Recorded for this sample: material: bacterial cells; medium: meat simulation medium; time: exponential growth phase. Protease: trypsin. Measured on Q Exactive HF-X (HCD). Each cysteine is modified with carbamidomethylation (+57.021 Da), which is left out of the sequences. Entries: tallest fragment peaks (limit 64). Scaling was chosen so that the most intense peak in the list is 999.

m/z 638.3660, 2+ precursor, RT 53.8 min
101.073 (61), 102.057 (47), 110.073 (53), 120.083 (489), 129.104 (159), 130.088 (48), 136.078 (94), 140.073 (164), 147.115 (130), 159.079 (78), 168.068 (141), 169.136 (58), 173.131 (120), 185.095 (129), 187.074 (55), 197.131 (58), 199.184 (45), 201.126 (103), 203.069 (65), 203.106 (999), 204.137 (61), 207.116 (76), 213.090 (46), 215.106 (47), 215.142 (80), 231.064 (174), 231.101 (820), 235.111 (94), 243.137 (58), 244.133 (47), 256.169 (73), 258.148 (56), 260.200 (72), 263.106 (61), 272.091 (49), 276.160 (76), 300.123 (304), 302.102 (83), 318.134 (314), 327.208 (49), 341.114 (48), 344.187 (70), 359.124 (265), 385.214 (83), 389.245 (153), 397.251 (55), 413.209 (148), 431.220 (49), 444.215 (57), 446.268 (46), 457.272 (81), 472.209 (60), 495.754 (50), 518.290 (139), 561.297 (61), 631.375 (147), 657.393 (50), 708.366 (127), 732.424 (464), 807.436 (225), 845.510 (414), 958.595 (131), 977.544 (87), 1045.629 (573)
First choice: TESLLTLELEK, 0.99
Modified residues: none; Elemental formula: C56H98N12O21; Monoisotopic mass: 1274.6969 Da; Precursor error: +16.1 ppm; Explained intensity: 62%; Bonds covered: 9 of 10; Organism: Carnobacterium divergens; Measured neutral mass: 1274.717 Da; Residues whose order the peaks leave open: T1-E2
Fragment annotation:
147.115,y1
276.160,y2
389.245,y3
518.290,y4
631.375,y5
732.424,y6
845.510,y7
958.595,y8
1045.629,y9
231.101,b2
318.134,b3
431.220,b4
129.104,y1-H2O
130.088,y1-NH3
258.148,y2-H2O
213.090,b2-H2O
300.123,b3-H2O
413.209,b4-H2O
203.106,a2
173.131,internal SL-CO
197.131,internal LT-H2O
201.126,internal SL
215.142,internal LT
243.137,internal LE
344.187,internal TLE
457.272,internal LTLE
102.057,immonium E